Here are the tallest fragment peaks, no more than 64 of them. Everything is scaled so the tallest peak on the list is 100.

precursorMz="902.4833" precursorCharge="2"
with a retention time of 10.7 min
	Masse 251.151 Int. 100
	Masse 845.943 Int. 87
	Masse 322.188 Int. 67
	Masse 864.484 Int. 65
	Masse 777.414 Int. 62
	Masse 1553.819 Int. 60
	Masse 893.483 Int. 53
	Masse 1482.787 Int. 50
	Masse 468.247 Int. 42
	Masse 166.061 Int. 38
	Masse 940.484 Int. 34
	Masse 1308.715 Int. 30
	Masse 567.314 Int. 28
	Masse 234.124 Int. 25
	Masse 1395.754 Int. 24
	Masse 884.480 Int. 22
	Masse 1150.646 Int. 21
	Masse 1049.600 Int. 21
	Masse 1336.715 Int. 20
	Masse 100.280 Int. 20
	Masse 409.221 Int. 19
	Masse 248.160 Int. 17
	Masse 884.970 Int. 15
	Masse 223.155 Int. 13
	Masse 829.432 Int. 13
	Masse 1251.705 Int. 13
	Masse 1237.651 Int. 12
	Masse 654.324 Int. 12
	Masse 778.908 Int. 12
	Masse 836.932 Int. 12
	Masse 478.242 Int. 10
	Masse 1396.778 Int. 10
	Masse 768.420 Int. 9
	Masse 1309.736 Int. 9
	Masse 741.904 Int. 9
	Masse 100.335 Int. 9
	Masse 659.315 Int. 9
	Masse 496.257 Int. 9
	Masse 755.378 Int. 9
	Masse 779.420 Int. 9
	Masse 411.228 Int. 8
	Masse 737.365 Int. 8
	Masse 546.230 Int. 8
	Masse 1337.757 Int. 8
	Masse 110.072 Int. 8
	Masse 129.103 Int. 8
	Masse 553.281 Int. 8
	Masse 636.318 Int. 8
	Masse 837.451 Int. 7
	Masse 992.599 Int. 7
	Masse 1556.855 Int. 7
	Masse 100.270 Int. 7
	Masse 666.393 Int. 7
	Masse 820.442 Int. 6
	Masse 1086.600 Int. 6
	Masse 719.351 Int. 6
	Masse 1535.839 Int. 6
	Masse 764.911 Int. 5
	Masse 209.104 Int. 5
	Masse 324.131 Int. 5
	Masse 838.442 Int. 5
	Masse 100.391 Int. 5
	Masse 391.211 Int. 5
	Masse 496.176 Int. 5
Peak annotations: y2 +TK 248.160; y3 +Y 411.228; y4 +G 468.247; y5 +V 567.314; y6 +V 666.393; y8 +PT 864.484; y10 +GK 1049.600; y11 +T 1150.646; y12 +T 1251.705; y13 +G 1308.715; y14 +S 1395.754; y15 +S 1482.787; y15 2+ 741.904; y16 +A 1553.819; y16 2+ 777.414; y17 2+ +H 845.943; b2 +IH 251.151; b3 +A 322.188; b4 +S 409.221; b5 +S 496.257; b6 +G 553.281; b7 +T 654.324; b8 +T 755.378; b10 +GK 940.484; b13 +PTV 1237.651; b14 +V 1336.715; b16 2+ +GY 778.908; b17 2+ +T 829.432; y1-H2O 129.103; y16-H2O 2+ 768.420; y17-H2O 2+ 836.932; b4-H2O 391.211; b5-H2O 478.242; b7-H2O 636.318; b8-H2O 737.365; a2 223.155; precursor-H2O 2+ 893.483; HA internal 209.104; imm(H) 110.072
Proposed sequence: IHASSGTTGKPTVVGYTK
Certainty: high, 99%
Calculated mass: 1802.9527 Da | Precursor error: -0.3 ppm | Intensity explained: 79% | From protein: Coenzyme F390 synthetase (ftsA-2, Q6M0V8) | Position in protein: 86-103 | Observed mass: 1802.952 Da

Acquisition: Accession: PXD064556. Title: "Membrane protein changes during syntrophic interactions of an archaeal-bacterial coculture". The study's record names Nitratidesulfovibrio vulgaris str. Hildenborough and Methanococcus maripaludis S2. Experimental condition: treatment: monoculture; material: whole cells; medium: CCMA medium, anaerobic, 37 °C; time: stationary phase. Proteins were subjected to digestion with trypsin. The peptide ions were fragmented by HCD; the mass spectrometer was Orbitrap Exploris 480.